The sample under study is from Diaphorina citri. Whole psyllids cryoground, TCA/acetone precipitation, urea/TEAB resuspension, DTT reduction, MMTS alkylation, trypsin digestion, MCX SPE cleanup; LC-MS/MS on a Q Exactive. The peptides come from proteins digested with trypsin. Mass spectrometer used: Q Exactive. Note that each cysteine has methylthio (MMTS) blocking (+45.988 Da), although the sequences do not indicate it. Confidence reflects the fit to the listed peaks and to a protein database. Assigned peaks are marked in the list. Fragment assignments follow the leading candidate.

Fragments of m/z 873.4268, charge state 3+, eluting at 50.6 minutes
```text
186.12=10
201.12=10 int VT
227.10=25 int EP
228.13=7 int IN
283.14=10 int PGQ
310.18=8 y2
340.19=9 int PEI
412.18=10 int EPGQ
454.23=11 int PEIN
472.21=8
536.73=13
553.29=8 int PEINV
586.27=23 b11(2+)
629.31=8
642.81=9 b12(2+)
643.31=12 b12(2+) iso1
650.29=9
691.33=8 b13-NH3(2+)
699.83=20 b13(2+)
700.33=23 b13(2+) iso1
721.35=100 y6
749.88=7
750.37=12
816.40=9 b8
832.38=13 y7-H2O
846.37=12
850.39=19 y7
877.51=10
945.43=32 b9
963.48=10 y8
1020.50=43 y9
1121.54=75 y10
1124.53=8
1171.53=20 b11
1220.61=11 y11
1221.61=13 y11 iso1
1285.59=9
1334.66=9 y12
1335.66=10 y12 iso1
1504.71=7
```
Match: VPGDKFGDEPEINVTGLEPGQEYK
Posterior probability: 0.90
Mods: none
Matched intensity: 83%
Bonds covered: 11 of 23
Measured neutral mass: 2617.259 Da
Order not shown by the fragments: V1-D8, P10-E11, P19-E22, Y23-K24